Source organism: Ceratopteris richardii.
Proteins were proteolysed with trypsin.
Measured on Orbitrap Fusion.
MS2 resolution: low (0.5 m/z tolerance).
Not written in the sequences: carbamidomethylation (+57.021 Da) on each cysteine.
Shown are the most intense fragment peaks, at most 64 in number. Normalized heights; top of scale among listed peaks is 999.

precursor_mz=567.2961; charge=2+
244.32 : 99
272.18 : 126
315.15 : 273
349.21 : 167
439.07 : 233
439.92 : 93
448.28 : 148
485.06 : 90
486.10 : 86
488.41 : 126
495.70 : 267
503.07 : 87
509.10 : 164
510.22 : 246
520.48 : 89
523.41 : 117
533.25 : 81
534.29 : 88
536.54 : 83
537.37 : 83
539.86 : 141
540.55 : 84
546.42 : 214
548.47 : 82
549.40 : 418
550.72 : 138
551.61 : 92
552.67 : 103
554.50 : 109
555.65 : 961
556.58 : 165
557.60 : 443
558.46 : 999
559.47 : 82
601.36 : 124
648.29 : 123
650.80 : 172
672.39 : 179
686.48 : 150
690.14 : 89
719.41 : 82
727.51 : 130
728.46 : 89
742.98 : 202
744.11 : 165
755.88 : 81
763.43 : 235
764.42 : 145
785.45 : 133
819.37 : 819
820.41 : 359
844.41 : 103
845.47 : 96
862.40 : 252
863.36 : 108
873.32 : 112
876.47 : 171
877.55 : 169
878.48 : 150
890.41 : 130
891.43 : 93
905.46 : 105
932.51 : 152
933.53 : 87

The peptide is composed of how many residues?
10 amino acid residues.

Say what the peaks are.
244.32 (y2), 315.15 (b3), 533.25 (b5), 558.46 (prec-H2O++), 601.36 (y5), 672.39 (y6), 819.37 (y7), 820.41 (y7 isotope), 873.32 (b8-NH3), 890.41 (b8), 891.43 (b8 isotope), 932.51 (y8), 933.53 (y8 isotope)

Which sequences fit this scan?
NSIFAEEVPK (firm)

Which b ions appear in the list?
b3, b5 and b8.

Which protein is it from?
Chalcone synthase (KP509_02G034200, A0A8T2V4K3), residues 155 to 164.

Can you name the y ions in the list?
y2, y5, y6, y7 and y8.